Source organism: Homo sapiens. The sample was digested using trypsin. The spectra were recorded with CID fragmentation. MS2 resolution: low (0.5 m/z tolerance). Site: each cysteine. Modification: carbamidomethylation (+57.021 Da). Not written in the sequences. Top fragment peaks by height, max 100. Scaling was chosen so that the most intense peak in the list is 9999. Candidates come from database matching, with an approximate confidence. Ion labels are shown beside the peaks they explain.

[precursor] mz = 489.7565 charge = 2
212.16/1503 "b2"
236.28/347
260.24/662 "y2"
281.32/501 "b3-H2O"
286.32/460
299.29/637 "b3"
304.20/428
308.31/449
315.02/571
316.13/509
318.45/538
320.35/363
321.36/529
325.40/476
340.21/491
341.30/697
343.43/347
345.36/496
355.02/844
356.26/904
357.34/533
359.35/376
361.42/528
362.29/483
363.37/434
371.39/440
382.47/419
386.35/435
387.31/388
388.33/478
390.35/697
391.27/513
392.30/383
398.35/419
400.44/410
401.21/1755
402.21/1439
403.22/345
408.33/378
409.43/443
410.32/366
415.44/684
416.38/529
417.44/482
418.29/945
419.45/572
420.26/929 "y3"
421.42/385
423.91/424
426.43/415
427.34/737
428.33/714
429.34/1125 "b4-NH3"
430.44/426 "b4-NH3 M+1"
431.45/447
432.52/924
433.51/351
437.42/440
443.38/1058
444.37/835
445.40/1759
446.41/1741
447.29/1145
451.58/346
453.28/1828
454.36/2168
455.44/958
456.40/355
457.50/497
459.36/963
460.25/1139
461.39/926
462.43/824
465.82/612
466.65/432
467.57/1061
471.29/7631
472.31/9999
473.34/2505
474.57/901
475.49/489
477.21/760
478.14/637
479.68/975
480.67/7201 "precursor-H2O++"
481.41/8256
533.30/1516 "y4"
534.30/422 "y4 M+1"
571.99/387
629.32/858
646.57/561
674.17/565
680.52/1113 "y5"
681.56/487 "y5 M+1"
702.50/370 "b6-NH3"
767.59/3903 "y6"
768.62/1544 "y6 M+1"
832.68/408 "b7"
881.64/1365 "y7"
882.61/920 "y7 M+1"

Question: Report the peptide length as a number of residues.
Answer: 8 residues.

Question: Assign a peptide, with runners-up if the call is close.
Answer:
* PNSFICLK - very strong, 99%

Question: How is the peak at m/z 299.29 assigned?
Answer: m/z 299.29 is b3: the first 3 residues (PNS), charge 1+.

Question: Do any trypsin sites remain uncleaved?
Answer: None.

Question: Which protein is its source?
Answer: Mimecan (OGN, P20774), residues 283 to 290.

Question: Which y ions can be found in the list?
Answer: y2, y3, y4, y5, y6 and y7.